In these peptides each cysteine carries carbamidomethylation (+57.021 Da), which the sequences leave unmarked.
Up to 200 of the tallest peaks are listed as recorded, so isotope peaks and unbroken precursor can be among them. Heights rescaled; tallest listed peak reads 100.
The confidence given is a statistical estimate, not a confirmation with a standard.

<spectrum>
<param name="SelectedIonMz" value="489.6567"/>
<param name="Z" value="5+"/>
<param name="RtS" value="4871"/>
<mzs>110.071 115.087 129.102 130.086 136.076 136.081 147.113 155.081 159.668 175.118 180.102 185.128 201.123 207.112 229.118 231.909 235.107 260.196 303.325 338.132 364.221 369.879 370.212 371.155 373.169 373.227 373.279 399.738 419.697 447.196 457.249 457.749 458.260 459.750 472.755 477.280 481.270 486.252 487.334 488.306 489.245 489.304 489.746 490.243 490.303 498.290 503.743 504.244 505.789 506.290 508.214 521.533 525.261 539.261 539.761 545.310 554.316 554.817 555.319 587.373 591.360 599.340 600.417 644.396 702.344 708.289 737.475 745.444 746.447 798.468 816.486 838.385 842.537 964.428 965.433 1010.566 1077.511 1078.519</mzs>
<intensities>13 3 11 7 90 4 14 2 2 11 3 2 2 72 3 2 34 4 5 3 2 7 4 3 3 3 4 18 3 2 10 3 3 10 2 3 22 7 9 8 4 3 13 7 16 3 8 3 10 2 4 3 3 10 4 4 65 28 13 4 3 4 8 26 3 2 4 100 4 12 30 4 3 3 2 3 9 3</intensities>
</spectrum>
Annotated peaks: 175.118 y1, 487.334 y4, 600.417 y5, 737.475 y6, 477.280 y8^2, 1010.566 y9, 505.789 y9^2, 554.316 y10^2, 369.879 y10^3, 229.118 b2, 838.385 b8, 419.697 b8^2, 503.743 b10^2, 1077.511 b11, 539.261 b11^2, 545.310 y10-H2O^2, 201.123 a2, 486.252 precursor-NH3^5, 371.155 internal-PGSE, 508.214 internal-PGSEH, 110.071 Imm-H, 370.212 y10^3 iso1, 504.244 b10^2 iso1, 506.290 y9^2 iso1, 539.761 b11^2 iso1, 554.817 y10^2 iso1, 555.319 y10^2 iso2, 1078.519 b11 iso1
Suggested sequence: IN[+0.9840]AVAHACPAALM[+15.9949]PGSEHLALKR (0.98)
PTMs: deamidation on N2 and oxidation on M13 | Molecular formula: C105H174N32O31S2 | Theoretical neutral mass: 2443.2464 Da | Precursor error: +0.3 ppm | Share of listed intensity explained: 29% | Cleavages seen: 11 of 22 | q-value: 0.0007 | Precursor neutral mass: 2443.247 Da

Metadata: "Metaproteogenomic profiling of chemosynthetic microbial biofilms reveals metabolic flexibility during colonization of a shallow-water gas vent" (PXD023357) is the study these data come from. Recorded for this sample: organism: microbial mat metagenome (Epsilon- and Gammaproteobacteria); material: filamentous microbial biofilm; setting: shallow-water marine gas vent, about 3 m depth; extract: total protein, Laemmli buffer and urea, in-gel trypsin digest; method: label-free nanoLC-MS/MS, C18, Q Exactive HF, data-dependent acquisition. Proteolysis was carried out with trypsin.